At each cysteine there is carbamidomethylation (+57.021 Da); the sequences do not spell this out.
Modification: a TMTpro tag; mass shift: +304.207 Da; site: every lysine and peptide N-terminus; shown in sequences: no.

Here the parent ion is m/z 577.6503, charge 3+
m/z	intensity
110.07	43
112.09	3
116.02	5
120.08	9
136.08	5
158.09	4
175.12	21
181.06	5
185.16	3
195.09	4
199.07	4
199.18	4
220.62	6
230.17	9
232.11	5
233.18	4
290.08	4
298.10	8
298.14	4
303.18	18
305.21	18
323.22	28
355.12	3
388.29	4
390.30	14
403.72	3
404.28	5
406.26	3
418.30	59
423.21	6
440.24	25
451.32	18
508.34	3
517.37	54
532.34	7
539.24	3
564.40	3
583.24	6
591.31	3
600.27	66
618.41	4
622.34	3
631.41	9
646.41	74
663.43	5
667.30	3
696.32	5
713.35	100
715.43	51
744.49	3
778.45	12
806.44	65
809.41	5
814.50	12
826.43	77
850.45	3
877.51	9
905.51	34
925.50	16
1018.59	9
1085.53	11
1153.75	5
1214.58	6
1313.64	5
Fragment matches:
| m/z | ion |
|---|---|
| 175.12 | y1 +R |
| 303.18 | y3 +GA |
| 440.24 | y4 +H |
| 220.62 | y4^2+ |
| 600.27 | y5 +C |
| 713.35 | y6 +L |
| 826.43 | y7 +I |
| 925.50 | y8 +V |
| 1085.53 | y9 +C |
| 1214.58 | y10 +E |
| 1313.64 | y11 +V |
| 418.30 | b1 +I |
| 517.37 | b2 +V |
| 646.41 | b3 +E |
| 806.44 | b4 +C |
| 905.51 | b5 +V |
| 1018.59 | b6 +I |
| 158.09 | y1-NH3 |
| 423.21 | y4-NH3 |
| 583.24 | y5-NH3 |
| 696.32 | y6-NH3 |
| 809.41 | y7-NH3 |
| 390.30 | a1 |
| 618.41 | a3 |
| 778.45 | a4 |
| 877.51 | a5 |
| 195.09 | internal HG |
| 290.08 | internal EC |
| 298.10 | internal CH |
| 355.12 | internal CHG |
| 110.07 | Imm-H |
| 112.09 | Imm-R-NH3 |
| 305.21 | intact tag |
Assignment: IVECVILCHGAR
Confidence in the match: confident
Molecular formula: C68[13C]7H128N20[15N]2O20S2; Error: -0.1 ppm; Share of listed intensity explained: 77%; Bond coverage: 10 of 11; Source protein: Long-chain-fatty-acid--CoA ligase (ACSL1, A0A9F2QTX3); Location: 329-340; Residues the ladder does not order: G10-A11

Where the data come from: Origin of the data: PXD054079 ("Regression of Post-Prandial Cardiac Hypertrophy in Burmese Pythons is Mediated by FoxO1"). The material is from Python bivittatus. The enzyme used for digestion was trypsin. Acquisition instrument: Q Exactive HF-X. Note that fragments of known charge are reported as if singly charged.